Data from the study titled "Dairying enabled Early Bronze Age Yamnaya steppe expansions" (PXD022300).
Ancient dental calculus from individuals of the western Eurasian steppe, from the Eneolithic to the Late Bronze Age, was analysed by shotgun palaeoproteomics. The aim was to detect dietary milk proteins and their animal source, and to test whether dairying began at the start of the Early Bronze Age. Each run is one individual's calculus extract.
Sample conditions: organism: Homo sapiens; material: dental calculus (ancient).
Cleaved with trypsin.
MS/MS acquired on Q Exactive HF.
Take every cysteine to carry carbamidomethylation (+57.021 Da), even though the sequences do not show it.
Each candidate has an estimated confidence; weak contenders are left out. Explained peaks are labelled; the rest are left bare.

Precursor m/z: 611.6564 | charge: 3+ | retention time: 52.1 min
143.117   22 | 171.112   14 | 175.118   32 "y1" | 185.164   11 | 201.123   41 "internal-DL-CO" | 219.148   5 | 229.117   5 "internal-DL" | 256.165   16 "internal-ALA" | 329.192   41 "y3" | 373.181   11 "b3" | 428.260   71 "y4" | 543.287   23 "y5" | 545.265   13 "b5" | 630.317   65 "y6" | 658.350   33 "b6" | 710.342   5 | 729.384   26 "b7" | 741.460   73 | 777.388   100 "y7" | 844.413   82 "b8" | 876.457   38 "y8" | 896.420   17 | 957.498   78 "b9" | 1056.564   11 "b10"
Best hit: RTN[Deamidated]TALADLVFSDVPGR
How sure: 0.95
Not ruled out: none found
Elemental formula: C79H129N23O27
Monoisotopic mass: 1831.9428 Da
Precursor mass error: +2.5 ppm
Matched intensity: 82%
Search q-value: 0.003
Observed mass: 1831.947 Da
Residues the ladder does not order: R1-N3, T4-A5, P15-G16